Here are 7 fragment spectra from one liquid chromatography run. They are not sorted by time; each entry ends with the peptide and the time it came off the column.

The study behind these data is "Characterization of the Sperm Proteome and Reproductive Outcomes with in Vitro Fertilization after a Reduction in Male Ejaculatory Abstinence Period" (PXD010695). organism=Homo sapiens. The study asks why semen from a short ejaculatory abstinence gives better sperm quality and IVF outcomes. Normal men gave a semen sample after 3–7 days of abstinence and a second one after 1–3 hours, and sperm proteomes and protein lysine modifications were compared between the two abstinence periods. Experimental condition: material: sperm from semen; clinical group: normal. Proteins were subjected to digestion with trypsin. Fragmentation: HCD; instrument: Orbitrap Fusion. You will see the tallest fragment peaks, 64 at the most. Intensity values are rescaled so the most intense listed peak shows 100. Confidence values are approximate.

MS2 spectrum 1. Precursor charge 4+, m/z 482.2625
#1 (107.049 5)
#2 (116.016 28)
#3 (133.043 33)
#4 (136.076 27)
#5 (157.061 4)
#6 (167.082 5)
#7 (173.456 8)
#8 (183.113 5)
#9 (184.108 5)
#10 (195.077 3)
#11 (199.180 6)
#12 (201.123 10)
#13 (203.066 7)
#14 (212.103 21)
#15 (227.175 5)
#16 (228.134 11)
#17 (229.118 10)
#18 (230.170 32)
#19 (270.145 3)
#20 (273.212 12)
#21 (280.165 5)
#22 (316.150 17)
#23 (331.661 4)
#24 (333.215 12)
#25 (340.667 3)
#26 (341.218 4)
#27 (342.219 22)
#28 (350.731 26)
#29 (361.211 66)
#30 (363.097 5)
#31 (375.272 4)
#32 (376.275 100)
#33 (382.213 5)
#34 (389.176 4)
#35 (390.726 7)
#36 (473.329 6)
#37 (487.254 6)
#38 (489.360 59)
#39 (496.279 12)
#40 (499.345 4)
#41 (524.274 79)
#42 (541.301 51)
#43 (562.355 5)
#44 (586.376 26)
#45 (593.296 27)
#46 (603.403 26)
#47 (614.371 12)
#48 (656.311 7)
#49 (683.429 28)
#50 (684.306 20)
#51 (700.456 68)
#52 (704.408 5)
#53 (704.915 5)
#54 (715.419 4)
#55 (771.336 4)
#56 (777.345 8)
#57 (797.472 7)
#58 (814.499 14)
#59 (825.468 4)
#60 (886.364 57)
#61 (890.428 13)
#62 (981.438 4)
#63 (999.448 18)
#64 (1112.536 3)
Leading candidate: [TMT6plex]-MYC[Carbamidomethyl]SDLLNPNLK[TMT6plex] [firm, 99%]
Peak labels: 376.28 [y1]; 489.36 [y2]; 603.40 [y3]; 700.46 [y4]; 350.73 [y4^2]; 814.50 [y5]; 361.21 [b1]; 524.27 [b2]; 684.31 [b3]; 771.34 [b4]; 886.36 [b5]; 999.45 [b6]; 1112.54 [b7]; 586.38 [y3-17]; 683.43 [y4-17]; 342.22 [y4-17^2]; 797.47 [y5-17]; 981.44 [b6-18]; 333.22 [a1]; 496.28 [a2]; 656.31 [a3]; 184.11 [internal NP-28]; 199.18 [internal LL-28]; 201.12 [internal DL-28]; 203.07 [internal SD]; 212.10 [internal NP]; 227.18 [internal LL]; 228.13 [internal LN]; 229.12 [internal DL]; 316.15 [internal SDL]; 341.22 [internal LLN]; 363.10 [internal C[Carbamidomethyl]SD]; 133.04 [C(cam) immonium]; 136.08 [Y immonium]; 230.17 [cleaved tag]
Retention time: 28.4 min

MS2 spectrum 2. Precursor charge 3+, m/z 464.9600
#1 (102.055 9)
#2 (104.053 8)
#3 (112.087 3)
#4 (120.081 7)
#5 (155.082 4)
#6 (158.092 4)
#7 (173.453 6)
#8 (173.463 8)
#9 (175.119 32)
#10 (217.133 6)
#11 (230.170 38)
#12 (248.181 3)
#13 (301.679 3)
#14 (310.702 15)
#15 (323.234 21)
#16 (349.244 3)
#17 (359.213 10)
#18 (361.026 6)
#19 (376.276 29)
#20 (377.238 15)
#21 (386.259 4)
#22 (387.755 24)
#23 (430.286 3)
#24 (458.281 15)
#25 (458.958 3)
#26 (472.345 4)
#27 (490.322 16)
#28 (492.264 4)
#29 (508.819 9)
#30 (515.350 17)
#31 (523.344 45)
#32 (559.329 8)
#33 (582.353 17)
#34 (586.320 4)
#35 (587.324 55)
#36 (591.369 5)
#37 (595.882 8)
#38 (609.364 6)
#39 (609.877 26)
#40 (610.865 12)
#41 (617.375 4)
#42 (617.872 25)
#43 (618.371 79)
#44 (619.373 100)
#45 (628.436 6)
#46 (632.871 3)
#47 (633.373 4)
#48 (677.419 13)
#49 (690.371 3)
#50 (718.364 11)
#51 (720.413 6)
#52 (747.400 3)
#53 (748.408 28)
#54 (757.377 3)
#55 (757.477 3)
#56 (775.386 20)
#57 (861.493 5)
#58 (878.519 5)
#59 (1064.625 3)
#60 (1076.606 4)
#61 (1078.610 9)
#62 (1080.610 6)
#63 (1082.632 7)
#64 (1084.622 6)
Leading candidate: [TMT6plex]-FLEELK[TMT6plex]R [good, 95%]
Peak labels: 175.12 [y1]; 323.23 [y3^2]; 387.76 [y4^2]; 508.82 [y6^2]; 377.24 [b1]; 490.32 [b2]; 748.41 [b4]; 861.49 [b5]; 609.88 [b6^2]; 158.09 [y1-17]; 515.35 [y2-17]; 628.44 [y3-17]; 757.48 [y4-17]; 349.24 [a1]; 591.37 [a3]; 720.41 [a4]; 458.96 [precursor-18^3]; 102.06 [E immonium]; 112.09 [R-17 immonium]; 120.08 [F immonium]; 230.17 [cleaved tag]
Probable co-eluting peptide: [TMT6plex]-EVEMGPFK[TMT6plex], charge 3, m/z 465.60; its peaks: 376.28 [y1]; 458.28 [b2]; 523.34 [y2]; 587.32 [b3]; 677.42 [y4]; 718.36 [b4]; 775.39 [b5]
Retention time: 25.3 min

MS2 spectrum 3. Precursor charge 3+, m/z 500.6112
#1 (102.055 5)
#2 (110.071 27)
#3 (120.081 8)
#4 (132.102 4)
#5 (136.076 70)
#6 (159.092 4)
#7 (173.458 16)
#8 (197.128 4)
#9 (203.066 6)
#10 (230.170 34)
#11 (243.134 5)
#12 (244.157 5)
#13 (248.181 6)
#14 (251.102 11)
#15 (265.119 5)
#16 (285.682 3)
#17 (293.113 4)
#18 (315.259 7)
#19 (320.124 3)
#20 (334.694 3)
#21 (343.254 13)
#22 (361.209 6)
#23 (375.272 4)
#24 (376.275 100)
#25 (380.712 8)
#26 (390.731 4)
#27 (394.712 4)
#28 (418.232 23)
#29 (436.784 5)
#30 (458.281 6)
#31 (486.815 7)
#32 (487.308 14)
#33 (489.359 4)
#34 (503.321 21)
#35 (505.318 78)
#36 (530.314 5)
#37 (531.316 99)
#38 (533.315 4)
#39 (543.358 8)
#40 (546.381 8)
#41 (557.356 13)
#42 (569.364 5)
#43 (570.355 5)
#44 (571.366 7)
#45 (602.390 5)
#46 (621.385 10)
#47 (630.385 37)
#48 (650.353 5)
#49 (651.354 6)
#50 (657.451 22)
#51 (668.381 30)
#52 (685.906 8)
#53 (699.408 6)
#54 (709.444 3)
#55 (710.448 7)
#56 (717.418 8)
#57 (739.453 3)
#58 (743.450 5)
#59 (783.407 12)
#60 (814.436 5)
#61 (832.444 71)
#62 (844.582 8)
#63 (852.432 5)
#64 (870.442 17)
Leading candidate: [TMT6plex]-MGIVSDYEK[TMT6plex] [firm, 99%]
Peak labels: 376.28 [y1]; 505.32 [y2]; 668.38 [y3]; 334.69 [y3^2]; 783.41 [y4]; 870.44 [y5]; 361.21 [b1]; 418.23 [b2]; 531.32 [b3]; 630.39 [b4]; 717.42 [b5]; 832.44 [b6]; 487.31 [y2-18]; 244.16 [y2-18^2]; 651.35 [y3-17]; 852.43 [y5-18]; 699.41 [b5-18]; 814.44 [b6-18]; 503.32 [a3]; 602.39 [a4]; 203.07 [internal SD]; 265.12 [internal YE-28]; 293.11 [internal YE]; 102.06 [E immonium]; 136.08 [Y immonium]; 230.17 [cleaved tag]
Retention time: 24.1 min

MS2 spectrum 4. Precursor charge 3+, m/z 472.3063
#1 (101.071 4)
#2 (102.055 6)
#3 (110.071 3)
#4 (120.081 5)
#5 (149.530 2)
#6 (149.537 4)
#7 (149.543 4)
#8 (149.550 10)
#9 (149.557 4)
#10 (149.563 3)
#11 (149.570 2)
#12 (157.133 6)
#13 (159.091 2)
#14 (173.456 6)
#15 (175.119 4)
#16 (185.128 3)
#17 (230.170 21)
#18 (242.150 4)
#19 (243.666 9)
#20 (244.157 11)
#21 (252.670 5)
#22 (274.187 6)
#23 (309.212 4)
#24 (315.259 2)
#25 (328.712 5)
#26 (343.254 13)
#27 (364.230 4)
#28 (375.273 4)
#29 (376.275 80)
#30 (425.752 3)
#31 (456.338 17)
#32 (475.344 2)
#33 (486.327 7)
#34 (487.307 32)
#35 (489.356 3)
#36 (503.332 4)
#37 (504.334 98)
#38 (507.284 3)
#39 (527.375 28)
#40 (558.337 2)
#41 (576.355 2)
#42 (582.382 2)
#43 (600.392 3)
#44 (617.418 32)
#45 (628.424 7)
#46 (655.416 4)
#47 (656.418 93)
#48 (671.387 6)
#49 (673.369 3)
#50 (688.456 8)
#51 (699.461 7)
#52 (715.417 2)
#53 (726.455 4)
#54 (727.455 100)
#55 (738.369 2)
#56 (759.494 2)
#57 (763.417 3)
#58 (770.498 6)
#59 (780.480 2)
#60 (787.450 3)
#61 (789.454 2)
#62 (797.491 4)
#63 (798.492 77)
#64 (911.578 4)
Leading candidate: [TMT6plex]-LLAEAALQK[TMT6plex] [firm, 99%]
Peak labels: 376.28 [y1]; 504.33 [y2]; 252.67 [y2^2]; 617.42 [y3]; 309.21 [y3^2]; 688.46 [y4]; 759.49 [y5]; 343.25 [b1]; 456.34 [b2]; 527.38 [b3]; 656.42 [b4]; 727.46 [b5]; 798.49 [b6]; 911.58 [b7]; 486.33 [y2-18]; 487.31 [y2-17]; 244.16 [y2-17^2]; 600.39 [y3-17]; 780.48 [b6-18]; 315.26 [a1]; 628.42 [a4]; 699.46 [a5]; 770.50 [a6]; 157.13 [internal LA-28]; 185.13 [internal LA]; 242.15 [internal LQ]; 101.07 [Q immonium]; 102.06 [E immonium]; 230.17 [cleaved tag]
Retention time: 27.5 min

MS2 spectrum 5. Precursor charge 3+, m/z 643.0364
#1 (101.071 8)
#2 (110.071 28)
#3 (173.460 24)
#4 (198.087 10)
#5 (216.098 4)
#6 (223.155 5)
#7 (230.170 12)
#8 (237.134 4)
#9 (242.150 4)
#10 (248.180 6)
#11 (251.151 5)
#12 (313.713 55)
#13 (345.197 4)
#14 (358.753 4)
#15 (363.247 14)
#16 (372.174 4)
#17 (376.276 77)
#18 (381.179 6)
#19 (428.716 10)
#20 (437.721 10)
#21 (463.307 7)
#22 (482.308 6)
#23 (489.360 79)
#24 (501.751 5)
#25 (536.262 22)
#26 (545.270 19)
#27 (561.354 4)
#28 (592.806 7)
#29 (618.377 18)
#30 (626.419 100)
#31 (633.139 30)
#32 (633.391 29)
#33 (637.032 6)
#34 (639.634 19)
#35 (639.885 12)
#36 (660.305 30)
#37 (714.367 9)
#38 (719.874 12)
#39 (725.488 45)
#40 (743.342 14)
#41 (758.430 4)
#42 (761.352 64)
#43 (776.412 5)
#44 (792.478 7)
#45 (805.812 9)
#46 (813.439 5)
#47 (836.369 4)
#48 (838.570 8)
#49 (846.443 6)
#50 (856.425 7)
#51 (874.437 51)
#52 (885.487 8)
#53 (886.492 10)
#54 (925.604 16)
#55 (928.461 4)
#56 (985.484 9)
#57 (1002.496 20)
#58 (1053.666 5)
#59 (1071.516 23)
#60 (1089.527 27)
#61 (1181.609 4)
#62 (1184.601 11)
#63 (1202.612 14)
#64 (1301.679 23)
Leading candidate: [TMT6plex]-DAEDTLQSLVHIK[TMT6plex] [firm, 99%]
Peak labels: 376.28 [y1]; 489.36 [y2]; 626.42 [y3]; 313.71 [y3^2]; 725.49 [y4]; 363.25 [y4^2]; 838.57 [y5]; 925.60 [y6]; 463.31 [y6^2]; 1053.67 [y7]; 345.20 [b1]; 660.31 [b4]; 761.35 [b5]; 874.44 [b6]; 1002.50 [b7]; 1089.53 [b8]; 1202.61 [b9]; 1301.68 [b10]; 719.87 [b11^2]; 776.41 [b12^2]; 743.34 [b5-18]; 856.43 [b6-18]; 1071.52 [b8-18]; 1184.60 [b9-18]; 846.44 [a6]; 637.03 [precursor-18^3]; 198.09 [internal QS-18]; 216.10 [internal QS]; 223.16 [internal HI-28]; 237.13 [internal VH]; 242.15 [internal LQ]; 251.15 [internal HI]; 101.07 [Q immonium]; 110.07 [H immonium]; 230.17 [cleaved tag]
Retention time: 29.9 min

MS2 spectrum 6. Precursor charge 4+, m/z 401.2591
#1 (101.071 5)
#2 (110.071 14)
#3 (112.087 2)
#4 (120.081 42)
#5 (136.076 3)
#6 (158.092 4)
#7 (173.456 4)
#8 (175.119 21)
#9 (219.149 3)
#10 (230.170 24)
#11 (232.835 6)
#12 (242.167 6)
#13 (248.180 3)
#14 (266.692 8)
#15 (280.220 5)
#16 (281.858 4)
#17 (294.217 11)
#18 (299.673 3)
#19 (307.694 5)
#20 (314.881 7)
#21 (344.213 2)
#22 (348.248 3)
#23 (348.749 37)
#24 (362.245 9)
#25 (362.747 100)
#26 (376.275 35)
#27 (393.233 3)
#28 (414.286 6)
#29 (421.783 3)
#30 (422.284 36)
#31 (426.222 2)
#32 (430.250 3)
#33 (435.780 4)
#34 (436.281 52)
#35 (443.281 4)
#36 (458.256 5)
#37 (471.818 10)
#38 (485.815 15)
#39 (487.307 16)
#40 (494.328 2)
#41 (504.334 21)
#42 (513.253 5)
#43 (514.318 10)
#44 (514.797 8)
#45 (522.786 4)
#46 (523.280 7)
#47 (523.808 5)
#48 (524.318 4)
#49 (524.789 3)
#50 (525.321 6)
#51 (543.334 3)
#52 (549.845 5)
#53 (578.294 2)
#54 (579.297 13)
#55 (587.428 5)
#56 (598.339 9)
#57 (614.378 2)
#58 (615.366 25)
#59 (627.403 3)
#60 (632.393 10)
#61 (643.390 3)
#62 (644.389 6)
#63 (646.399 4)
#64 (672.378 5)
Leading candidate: [TMT6plex]-K[TMT6plex]HFVQQK[TMT6plex] [firm, 99%]
Peak labels: 376.28 [y1]; 504.33 [y2]; 632.39 [y3]; 587.43 [b1]; 294.22 [b1^2]; 362.75 [b2^2]; 242.17 [b2^3]; 436.28 [b3^2]; 485.82 [b4^2]; 549.85 [b5^2]; 487.31 [y2-17]; 614.38 [y3-18]; 615.37 [y3-17]; 101.07 [Q immonium]; 110.07 [H immonium]; 120.08 [F immonium]; 230.17 [cleaved tag]
Retention time: 12.7 min

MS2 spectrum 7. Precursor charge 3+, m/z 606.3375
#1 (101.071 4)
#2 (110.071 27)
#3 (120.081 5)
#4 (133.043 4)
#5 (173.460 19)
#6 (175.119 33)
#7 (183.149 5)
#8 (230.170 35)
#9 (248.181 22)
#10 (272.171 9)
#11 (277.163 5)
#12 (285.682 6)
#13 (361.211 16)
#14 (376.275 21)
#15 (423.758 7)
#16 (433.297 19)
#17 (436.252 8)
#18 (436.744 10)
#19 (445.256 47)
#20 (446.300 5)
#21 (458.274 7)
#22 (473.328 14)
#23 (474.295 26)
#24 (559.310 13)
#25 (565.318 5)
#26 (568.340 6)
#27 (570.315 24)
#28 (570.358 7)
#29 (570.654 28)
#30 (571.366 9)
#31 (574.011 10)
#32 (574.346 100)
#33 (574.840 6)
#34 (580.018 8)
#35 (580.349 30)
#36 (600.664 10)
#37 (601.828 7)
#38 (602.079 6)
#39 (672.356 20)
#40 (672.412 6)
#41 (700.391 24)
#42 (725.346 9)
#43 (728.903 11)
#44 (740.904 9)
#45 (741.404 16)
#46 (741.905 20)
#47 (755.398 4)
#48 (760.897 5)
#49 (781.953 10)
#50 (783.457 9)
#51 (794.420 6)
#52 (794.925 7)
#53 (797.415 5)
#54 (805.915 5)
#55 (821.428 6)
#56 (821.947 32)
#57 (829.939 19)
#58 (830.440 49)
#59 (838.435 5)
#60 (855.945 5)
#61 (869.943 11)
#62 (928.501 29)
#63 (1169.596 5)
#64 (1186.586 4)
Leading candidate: [TMT6plex]-MLPEIDQNK[TMT6plex]DR [good, 95%]
Peak labels: 175.12 [y1]; 445.26 [y5^2]; 559.31 [y7^2]; 672.36 [y9^2]; 728.90 [y10^2]; 361.21 [b1]; 474.30 [b2]; 700.39 [b4]; 928.50 [b6]; 821.95 [b10^2]; 436.25 [y5-18^2]; 436.74 [y5-17^2]; 446.30 [a2]; 600.66 [precursor-17^3]; 101.07 [Q immonium]; 230.17 [cleaved tag]
Retention time: 21.5 min